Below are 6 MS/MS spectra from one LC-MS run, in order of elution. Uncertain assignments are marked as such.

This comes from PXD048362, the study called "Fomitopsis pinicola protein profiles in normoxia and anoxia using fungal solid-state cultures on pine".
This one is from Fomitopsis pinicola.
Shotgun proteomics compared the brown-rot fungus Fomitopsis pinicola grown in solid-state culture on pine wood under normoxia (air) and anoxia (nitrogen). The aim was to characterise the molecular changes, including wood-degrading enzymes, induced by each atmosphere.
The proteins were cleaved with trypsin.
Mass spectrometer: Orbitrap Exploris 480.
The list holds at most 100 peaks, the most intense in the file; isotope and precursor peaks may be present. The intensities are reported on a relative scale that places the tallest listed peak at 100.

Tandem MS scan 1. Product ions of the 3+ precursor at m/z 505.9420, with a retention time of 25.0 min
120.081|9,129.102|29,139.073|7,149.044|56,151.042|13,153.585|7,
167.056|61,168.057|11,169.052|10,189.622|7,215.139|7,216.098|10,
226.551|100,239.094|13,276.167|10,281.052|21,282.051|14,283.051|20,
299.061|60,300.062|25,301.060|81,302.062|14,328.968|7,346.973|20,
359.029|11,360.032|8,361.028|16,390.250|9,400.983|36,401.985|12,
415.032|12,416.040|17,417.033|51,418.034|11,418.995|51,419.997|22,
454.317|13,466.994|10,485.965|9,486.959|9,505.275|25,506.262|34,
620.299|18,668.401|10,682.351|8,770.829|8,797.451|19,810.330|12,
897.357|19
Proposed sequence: RALIVDEVDDSRK (confidence 90%)
Elemental formula: C63H110N20O23 | Bond coverage: 5 of 12 | Order not fixed by the main ion series: R1-I4, V5-D6, S11-K13
Peak identities: 129.102 [y1-H2O], 797.451 [b7], 620.299 [y5], 454.317 [b4], 668.401 [b6], 390.250 [y3]

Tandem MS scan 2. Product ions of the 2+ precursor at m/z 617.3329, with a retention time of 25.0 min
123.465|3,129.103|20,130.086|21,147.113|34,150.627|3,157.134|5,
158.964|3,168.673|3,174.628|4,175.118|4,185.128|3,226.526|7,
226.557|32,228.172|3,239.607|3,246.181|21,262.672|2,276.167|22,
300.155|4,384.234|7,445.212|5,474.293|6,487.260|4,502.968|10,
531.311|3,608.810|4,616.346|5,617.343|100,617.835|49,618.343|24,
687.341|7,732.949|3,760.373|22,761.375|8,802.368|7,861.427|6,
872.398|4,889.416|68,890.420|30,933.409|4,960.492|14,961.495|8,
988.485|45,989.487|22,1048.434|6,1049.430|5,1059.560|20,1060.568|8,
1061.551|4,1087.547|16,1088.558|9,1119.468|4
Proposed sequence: RVQFGGDEVVK (confidence 99%)
Elemental formula: C54H88N16O17 | Bond coverage: 5 of 10 | Order not fixed by the main ion series: R1-Q3, F4-D7
Peak identities: 889.416 [b8], 988.485 [b9], 147.113 [y1], 890.420 [b8 iso1], 760.373 [b7], 989.487 [b9 iso1], 130.086 [y1-NH3], 246.181 [y2], 129.103 [y1-H2O], 1059.560 [a10], 1087.547 [b10], 960.492 [a9], 1088.558 [b10 iso1], 761.375 [b7 iso1], 961.495 [a9 iso1], 1060.568 [a10 iso1], 384.234 [b3], 474.293 [y4], 445.212 [b8++], 872.398 [b8-NH3], 228.172 [y2-H2O]
Another precursor seems to contribute: LADMDAESGPAR, charge 2, m/z 616.78; its peaks: 175.118 [y1], 185.128 [b2], 300.155 [b3], 487.260 [y5], 687.341 [y7], 802.368 [y8], 933.409 [y9], 1048.434 [y10], 1119.468 [y11]

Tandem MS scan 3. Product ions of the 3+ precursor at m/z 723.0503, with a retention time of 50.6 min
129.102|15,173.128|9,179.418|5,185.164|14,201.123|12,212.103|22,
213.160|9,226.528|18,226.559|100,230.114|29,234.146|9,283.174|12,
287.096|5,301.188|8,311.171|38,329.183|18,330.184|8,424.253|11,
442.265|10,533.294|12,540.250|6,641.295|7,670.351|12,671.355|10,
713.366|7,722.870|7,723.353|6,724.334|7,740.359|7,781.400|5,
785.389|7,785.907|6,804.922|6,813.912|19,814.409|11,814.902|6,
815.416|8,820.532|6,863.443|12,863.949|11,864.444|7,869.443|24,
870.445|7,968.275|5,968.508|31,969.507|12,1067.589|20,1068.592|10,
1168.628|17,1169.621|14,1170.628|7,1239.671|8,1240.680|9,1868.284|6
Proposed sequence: GATVIVGGGDTATVVAQHGLESK (confidence 99%)
Elemental formula: C92H155N27O33 | Bond coverage: 13 of 22 | Order not fixed by the main ion series: G1-T3, G8-T11, A16-Q17, G19-E21, S22-K23
Peak identities: 311.171 [b4-H2O], 968.508 [y9], 230.114 [b3], 869.443 [y8], 212.103 [b3-H2O], 1067.589 [y10], 813.912 [y17++], 329.183 [b4], 1168.628 [y11], 129.102 [y1-H2O], 185.164 [VI-CO internal], 863.443 [y18++], 969.507 [y9 iso1], 670.351 [y6], 201.123 [TV internal], 533.294 [y5], 814.409 [y17++ iso1], 424.253 [b5-H2O], 863.949 [y18++ iso1], 1068.592 [y10 iso1], 671.355 [y6 iso1], 442.265 [b5], 173.128 [TV-CO internal], 234.146 [y2], 213.160 [VI internal], 1240.680 [y12 iso1], 1239.671 [y12], 330.184 [b4 iso1], 301.188 [a4], 785.389 [y16++], 870.445 [y8 iso1], 864.444 [y18++ iso2], 781.400 [y7-NH3]

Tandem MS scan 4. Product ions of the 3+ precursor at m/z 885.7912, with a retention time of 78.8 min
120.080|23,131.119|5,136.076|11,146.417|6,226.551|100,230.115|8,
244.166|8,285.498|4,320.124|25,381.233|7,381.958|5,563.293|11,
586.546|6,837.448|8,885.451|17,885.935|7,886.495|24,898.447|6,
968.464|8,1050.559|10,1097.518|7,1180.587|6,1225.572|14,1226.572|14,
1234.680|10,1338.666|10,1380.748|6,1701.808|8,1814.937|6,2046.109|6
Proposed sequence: QTIADNVLVGSYC[+57.0215]AITNQGGLVHPK (confidence 60%); or another sequence or form (confidence 40%)
Peak identities: 136.076 [imm(Y)], 1050.559 [y10], 1234.680 [y12], 244.166 [y2], 230.115 [b2], 1701.808 [y16], 837.448 [b8-H2O]

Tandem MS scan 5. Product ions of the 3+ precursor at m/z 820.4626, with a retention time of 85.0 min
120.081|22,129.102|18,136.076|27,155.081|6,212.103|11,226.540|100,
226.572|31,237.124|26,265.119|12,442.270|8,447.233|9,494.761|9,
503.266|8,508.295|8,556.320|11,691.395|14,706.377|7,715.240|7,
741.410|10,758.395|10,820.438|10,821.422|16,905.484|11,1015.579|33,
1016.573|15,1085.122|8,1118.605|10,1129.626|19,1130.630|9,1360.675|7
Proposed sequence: ALKEEGIYTILVNPNIATIATSK (confidence 90%)
Elemental formula: C111H187N27O35 | Bond coverage: 7 of 22 | Order not fixed by the main ion series: A1-E4, E5-I7, Y8-T9, L11-V12, P14-I16, A17-K23
Peak identities: 1015.579 [y10], 136.076 [imm(Y)], 1129.626 [y11], 129.102 [y1-H2O], 1016.573 [y10 iso1], 691.395 [y7], 556.320 [y11-H2O++], 1118.605 [b10], 741.410 [b7], 494.761 [b9-NH3++], 1130.630 [y11 iso1], 508.295 [y10++], 503.266 [b9++], 442.270 [b4]

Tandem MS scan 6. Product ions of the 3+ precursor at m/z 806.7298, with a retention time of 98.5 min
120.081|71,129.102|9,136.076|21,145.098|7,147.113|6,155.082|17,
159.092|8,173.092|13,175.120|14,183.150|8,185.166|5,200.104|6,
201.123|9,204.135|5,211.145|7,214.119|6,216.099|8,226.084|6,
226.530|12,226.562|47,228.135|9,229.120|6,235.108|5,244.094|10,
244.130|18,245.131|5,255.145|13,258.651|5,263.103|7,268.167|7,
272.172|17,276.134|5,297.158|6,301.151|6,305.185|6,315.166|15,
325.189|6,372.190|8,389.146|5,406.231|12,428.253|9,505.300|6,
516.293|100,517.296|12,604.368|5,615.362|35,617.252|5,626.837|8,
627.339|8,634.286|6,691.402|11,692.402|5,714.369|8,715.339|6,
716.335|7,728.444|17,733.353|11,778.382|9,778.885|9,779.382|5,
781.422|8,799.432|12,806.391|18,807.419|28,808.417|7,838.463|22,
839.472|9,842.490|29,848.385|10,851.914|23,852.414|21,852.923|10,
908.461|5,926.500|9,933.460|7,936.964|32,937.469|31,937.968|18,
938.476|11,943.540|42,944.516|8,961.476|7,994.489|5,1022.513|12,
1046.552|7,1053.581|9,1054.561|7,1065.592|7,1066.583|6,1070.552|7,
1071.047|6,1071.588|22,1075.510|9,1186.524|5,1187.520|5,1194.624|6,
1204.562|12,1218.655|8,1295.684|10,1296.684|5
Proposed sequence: YDPGIGIFGMDFYVVMGRPGAR (confidence 90%)
Elemental formula: C111H164N28O29S2 | Bond coverage: 7 of 21 | Order not fixed by the main ion series: Y1-D2, P3-I5, G9-D11, F12-A21
Peak identities: 120.081 [imm(F)], 936.964 [y17++], 937.469 [y17++ iso1], 851.914 [y15++], 852.414 [y15++ iso1], 136.076 [imm(Y)], 937.968 [y17++ iso2], 175.120 [y1], 938.476 [y17++ iso3], 852.923 [y15++ iso2], 778.382 [y14++], 778.885 [y14++ iso1], 627.339 [y11++ iso1], 626.837 [y11++], 1070.552 [y20++], 1071.047 [y20++ iso1], 908.461 [y16++], 779.382 [y14++ iso2]